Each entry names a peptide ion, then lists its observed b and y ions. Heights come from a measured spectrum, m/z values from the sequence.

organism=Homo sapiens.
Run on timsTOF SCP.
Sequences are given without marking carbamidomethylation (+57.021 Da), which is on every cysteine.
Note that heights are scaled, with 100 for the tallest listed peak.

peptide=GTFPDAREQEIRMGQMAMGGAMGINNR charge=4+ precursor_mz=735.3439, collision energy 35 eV
306.145 24 b3
403.198 49 b4
403.205 77 y3
510.739 51 y10++
516.289 73 y4
566.257 69 b10++
573.310 74 y5
700.849 36 b12++
704.351 26 y6
775.388 100 y7
832.409 34 y8
858.910 21 b15++
889.431 26 y9
924.430 52 b16++
959.949 31 b17++
1020.471 30 y10
1025.469 25 b18++
1082.490 33 b20++
1118.009 34 b21++

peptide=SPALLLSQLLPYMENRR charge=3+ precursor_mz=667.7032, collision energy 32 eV
482.297 58 b5
595.381 76 b6
703.864 70 y11++
760.406 84 y12++
816.948 92 y13++
873.490 100 y14++
909.009 86 y15++
965.462 25 y7

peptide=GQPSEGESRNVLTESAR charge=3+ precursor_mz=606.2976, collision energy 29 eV
333.188 24 y3
563.278 24 y5
566.807 25 y10++
571.265 23 b11++
627.807 16 b12++
631.328 29 y11++
659.839 29 y12++
676.362 15 y6
724.360 70 y13++
767.876 44 y14++
775.431 14 y7
816.403 100 y15++
889.474 11 y8

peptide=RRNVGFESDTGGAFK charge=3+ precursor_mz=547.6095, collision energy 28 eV
294.181 71 y2
365.218 63 y3
422.240 53 y4
430.230 7 b7++
479.261 60 y5
531.260 58 b9++
580.309 46 y6
581.784 71 b10++
610.294 82 b11++
638.805 88 b12++
674.324 100 b13++
695.336 18 y7
747.858 71 b14++
782.368 31 y8
911.411 38 y9

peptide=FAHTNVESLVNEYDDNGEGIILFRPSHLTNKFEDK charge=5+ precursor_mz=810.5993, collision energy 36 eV
335.669 4 b6++
391.182 51 y3
400.190 58 b7++
443.706 80 b8++
457.219 31 b4
500.248 66 b9++
549.783 61 b10++
566.293 43 y9++
571.262 39 b5
606.804 50 b11++
658.336 57 y11++
670.331 25 b6
671.325 30 b12++
736.386 59 y12++
752.857 43 b13++
780.389 6 y6
799.373 29 b7
809.920 50 y13++
810.370 100 b14++
866.462 63 y14++
881.436 36 y7
886.405 42 b8
923.005 62 y15++
999.489 59 b9
1008.057 40 y17++
1072.579 33 y18++
1098.558 35 b10
1101.089 47 y19++
1215.624 60 y21++
1341.643 33 b12
1354.669 25 y23++